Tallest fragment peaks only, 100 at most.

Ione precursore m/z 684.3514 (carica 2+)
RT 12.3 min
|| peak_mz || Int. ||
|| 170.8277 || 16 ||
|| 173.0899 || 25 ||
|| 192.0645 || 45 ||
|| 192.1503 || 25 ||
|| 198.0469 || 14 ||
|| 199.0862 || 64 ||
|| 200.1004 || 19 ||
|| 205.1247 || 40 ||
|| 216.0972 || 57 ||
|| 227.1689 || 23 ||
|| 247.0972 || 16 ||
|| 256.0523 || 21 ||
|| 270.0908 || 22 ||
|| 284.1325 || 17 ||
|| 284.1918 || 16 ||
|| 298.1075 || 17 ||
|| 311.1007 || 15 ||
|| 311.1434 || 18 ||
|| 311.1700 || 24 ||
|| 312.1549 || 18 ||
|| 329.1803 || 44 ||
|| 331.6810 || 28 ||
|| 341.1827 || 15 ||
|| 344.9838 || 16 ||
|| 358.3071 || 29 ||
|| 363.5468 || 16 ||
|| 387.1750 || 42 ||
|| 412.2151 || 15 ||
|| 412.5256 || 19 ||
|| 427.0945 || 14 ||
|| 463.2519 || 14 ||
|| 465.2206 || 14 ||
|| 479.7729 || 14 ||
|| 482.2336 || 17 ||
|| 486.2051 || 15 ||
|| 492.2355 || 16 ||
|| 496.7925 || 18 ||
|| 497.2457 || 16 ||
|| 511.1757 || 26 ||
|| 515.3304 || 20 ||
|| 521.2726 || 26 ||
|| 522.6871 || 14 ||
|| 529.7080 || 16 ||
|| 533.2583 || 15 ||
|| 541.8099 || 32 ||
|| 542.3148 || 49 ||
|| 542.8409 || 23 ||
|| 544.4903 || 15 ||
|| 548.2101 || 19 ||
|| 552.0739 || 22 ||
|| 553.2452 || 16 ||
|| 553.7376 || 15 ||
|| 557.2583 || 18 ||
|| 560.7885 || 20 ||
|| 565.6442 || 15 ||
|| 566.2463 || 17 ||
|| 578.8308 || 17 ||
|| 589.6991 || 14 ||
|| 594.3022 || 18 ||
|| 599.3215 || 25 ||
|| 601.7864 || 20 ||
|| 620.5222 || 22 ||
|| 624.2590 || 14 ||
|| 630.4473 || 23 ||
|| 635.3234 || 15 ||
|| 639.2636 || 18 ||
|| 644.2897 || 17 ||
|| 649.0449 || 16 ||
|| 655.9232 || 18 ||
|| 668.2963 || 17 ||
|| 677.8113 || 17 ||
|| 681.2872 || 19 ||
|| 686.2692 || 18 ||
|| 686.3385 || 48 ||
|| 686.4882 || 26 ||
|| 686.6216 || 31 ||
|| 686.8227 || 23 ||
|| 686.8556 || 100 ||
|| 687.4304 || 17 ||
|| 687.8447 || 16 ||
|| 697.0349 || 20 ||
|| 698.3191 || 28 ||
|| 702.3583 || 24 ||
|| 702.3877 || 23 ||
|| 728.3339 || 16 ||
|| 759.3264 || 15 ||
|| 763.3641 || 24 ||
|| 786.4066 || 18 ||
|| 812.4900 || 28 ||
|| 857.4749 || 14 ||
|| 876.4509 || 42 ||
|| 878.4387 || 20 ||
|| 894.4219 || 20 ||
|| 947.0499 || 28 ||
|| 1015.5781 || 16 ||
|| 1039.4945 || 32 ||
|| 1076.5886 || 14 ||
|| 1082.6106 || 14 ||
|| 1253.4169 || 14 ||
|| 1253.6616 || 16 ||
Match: NTLYLQM(ox)NNLK (good)
Mods: oxidation on M7 | Precursor error: -2.4 ppm | Neutral mass: 1366.688 Da | Order not shown by the fragments: M7-K11
Ions assigned:
216.0972  b2
311.1700  b3-18
312.1549  b3-17
329.1803  b3
492.2355  b4
635.3234  y5
763.3641  y6
876.4509  y7
1253.6616  y10

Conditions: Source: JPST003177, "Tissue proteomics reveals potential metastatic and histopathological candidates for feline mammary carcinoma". The study profiles the tissue proteome of feline mammary carcinoma to find candidate markers of metastasis and of histological grade and type. Tumour tissues from cats with metastatic and non-metastatic carcinoma, of various grades and types, were analysed by shotgun LC-MS/MS, with control tissues for comparison. Most samples were injected several times. Proteolysis: trypsin.